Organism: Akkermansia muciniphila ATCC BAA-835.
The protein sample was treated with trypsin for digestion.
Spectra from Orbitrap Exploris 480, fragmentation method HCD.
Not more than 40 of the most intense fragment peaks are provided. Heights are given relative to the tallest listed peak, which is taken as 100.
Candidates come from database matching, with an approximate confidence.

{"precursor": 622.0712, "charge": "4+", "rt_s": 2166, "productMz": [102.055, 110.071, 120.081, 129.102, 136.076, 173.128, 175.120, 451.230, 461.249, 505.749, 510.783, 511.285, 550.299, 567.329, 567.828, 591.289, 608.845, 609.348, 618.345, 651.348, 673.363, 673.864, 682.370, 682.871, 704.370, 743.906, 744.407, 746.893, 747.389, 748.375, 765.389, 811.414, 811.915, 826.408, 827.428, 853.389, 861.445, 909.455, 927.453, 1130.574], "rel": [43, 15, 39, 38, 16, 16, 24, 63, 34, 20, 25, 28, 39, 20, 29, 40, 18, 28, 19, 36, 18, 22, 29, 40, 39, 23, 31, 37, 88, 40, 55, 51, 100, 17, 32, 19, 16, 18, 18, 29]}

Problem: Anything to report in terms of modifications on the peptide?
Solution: No.

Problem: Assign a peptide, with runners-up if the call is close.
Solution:
* SRLEQLGHVLTEEEVNTVFER [secure, 99%]

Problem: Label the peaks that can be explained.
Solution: y3 at 451.230, y6 at 765.389, b14++ at 811.414, immonium E at 102.055, b12++ isotope at 682.871, immonium F at 120.081, y4 at 550.299, b13++ at 746.893, y5 at 651.348, b8++ at 461.249, b12++ at 682.370, b9++ isotope at 511.285, b9++ at 510.783, y1 at 175.120, b12-NH3++ at 673.864, b10++ at 567.329, b11-H2O++ at 608.845, b12-H2O++ at 673.363, b16-NH3++ at 909.455, immonium H at 110.071

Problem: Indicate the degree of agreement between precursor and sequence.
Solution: The error is -2.1 ppm, given a calculated m/z of 622.0725.